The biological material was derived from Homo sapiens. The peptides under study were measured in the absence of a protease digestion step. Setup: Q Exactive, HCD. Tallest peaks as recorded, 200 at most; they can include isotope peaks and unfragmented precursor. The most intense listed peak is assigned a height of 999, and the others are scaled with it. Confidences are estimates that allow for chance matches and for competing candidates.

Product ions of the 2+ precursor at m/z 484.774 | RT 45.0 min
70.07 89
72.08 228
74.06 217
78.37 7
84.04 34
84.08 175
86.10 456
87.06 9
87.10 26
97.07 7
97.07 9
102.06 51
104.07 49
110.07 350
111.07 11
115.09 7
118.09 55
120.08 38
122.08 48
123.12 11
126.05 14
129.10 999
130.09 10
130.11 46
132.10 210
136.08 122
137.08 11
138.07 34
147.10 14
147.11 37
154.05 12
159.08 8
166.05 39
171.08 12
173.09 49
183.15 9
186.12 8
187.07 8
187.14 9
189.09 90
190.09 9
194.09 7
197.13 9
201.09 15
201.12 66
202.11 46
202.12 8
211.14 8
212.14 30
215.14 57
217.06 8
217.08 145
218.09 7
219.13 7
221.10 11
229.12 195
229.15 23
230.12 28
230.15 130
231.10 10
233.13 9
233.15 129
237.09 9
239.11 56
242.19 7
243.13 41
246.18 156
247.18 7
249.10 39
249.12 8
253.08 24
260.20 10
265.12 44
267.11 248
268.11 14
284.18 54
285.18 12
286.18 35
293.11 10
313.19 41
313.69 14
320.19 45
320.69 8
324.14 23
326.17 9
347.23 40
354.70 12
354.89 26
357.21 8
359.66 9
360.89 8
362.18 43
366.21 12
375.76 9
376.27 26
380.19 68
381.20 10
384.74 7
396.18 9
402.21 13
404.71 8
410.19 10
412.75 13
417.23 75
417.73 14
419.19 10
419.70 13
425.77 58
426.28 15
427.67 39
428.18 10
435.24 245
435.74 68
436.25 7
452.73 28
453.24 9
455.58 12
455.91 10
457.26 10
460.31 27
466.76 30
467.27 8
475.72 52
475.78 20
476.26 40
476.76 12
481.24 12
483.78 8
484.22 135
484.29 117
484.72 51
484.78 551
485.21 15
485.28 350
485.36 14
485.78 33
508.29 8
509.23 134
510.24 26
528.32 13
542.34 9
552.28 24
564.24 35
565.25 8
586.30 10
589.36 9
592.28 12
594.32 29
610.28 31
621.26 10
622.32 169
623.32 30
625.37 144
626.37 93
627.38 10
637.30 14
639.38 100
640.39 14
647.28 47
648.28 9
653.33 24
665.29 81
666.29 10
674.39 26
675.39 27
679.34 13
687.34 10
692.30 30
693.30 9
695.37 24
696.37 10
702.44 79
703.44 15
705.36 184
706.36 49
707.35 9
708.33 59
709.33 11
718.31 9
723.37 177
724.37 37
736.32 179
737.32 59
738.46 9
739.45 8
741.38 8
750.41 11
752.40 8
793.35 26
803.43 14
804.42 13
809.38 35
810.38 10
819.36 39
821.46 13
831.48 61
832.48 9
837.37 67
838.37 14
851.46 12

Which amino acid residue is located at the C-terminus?
Valine (V)

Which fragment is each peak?
118.09 y_1 | 246.18 y_2 | 347.23 y_3 | 460.31 y_4 | 589.36 y_5 | 702.44 y_6 | 831.48 y_7 | 267.11 b_2 | 380.19 b_3 | 509.23 b_4 | 622.32 b_5 | 723.37 b_6 | 362.18 b_6++ | 851.46 b_7 | 229.15 y_2-NH3 | 286.18 y_5-H2O++ | 249.10 b_2-H2O | 705.36 b_6-H2O | 417.23 b_7-H2O++ | 239.11 a_2 | 481.24 a_4 | 594.32 a_5 | 695.37 a_6 | 476.26 parent-NH3++ | 484.78 parent++ | 457.26 internal IELT | 72.08 Imm-V | 74.06 Imm-T | 84.04 Imm-E-H2O | 84.08 Imm-K-NH3 | 86.10 Imm-L/I | 102.06 Imm-E | 110.07 Imm-H | 87.10 Imm-L/I isotope | 111.07 Imm-H isotope | 247.18 y_2 isotope | 268.11 b_2 isotope | 381.20 b_3 isotope | 417.73 b_7-H2O++ isotope | 476.76 parent-NH3++ isotope | 485.28 parent++ isotope | 485.78 parent++ 2nd isotope | 510.24 b_4 isotope | 623.32 b_5 isotope | 696.37 a_6 isotope | 703.44 y_6 isotope | 706.36 b_6-H2O isotope | 724.37 b_6 isotope | 832.48 y_7 isotope

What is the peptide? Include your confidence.
HEIELTKV
Posterior probability: 99%

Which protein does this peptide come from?
Phospholipid-transporting ATPase IG (ATP11C, Q8NB49), residues 579 to 586.

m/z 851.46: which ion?
That peak, m/z 851.46, is b_7: the first 7 residues (HEIELTK), charge 1+.

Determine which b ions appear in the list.
b2, b3, b4, b5, b6 and b7.

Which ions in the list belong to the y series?
y1, y2, y3, y4, y5, y6 and y7.